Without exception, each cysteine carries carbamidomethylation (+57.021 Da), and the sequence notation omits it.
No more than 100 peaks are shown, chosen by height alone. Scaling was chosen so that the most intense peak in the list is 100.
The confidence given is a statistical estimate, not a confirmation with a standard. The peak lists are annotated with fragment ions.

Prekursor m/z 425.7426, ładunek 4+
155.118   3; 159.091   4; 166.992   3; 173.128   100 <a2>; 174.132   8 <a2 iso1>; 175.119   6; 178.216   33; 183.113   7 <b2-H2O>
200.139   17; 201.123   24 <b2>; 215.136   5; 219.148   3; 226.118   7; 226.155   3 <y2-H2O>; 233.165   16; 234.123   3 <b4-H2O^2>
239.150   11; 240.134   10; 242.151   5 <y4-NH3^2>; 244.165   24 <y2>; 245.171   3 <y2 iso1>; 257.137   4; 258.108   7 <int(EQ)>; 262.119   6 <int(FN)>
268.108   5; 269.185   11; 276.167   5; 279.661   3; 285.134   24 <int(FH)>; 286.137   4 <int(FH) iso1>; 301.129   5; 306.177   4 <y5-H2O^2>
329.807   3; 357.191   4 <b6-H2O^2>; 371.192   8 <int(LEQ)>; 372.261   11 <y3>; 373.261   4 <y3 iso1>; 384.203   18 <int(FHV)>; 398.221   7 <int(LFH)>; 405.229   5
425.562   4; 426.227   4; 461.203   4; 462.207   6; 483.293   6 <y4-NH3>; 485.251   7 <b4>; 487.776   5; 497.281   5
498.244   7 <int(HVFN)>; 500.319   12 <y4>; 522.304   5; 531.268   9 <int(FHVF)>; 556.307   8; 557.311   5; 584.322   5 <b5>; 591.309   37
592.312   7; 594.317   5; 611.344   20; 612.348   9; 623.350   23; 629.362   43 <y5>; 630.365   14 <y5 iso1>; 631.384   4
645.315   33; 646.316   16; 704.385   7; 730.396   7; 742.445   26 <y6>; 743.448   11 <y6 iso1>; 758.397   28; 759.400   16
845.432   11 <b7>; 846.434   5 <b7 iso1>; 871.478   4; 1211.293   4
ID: SLFHVFNILEQKPK - 0.99
Molecular formula: C81H126N20O20
Calculated mass: 1698.9457 Da
Explained intensity: 50%
Observed mass: 1698.941 Da
Residues whose order the peaks leave open: S1-L2, F3-H4, F6-N7, P13-K14

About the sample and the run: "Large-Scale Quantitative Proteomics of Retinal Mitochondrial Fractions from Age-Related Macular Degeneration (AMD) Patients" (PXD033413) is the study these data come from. This sample is of Homo sapiens origin. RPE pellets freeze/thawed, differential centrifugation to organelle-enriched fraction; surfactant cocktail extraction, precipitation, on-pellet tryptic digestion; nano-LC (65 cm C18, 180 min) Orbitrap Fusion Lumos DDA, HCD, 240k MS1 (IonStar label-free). Sample details: material: retinal pigment epithelium, organelle-enriched fraction; clinical group: early AMD (Minnesota Grading System stage 2). Digestion: trypsin. Instrument used: Orbitrap Fusion Lumos.